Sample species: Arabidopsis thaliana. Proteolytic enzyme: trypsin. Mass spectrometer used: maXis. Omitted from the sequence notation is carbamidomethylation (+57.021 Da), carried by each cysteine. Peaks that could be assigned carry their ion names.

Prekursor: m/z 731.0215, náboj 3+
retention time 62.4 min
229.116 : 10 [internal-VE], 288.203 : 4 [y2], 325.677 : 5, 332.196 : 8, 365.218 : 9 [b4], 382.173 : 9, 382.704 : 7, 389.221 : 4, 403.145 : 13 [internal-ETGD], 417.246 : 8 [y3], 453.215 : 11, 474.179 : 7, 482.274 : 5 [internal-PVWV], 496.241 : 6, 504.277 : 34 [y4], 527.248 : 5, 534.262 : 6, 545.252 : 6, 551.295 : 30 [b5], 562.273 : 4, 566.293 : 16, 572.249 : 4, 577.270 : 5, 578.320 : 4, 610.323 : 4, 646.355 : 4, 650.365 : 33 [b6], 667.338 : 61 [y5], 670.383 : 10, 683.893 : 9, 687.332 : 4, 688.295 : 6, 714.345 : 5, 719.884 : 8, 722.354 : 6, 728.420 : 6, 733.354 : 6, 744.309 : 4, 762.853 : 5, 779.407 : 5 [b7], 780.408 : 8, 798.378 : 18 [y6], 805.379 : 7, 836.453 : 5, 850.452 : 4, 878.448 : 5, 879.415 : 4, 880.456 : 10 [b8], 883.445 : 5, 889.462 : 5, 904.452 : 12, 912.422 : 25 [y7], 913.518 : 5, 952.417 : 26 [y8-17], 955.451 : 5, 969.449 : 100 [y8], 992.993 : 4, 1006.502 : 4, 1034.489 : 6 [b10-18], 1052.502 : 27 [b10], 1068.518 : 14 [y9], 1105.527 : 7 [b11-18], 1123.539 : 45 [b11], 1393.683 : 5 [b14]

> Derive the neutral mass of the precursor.
2190.043 Da, found by subtracting 1.00728 from the m/z and multiplying the difference by 3.

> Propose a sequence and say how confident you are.
PAPVWVETGDAVGNMYSELR (confidence 0.99)

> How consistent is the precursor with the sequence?
Referenced to the computed m/z of 731.0211, the error is +0.5 ppm.

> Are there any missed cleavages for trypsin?
None were missed.

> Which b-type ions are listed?
b4, b5, b6, b7, b8, b10, b11 and b14.

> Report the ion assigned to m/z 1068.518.
At m/z 1068.518: y9, corresponding to the last 9 residues (VGNMYSELR), charge 1+.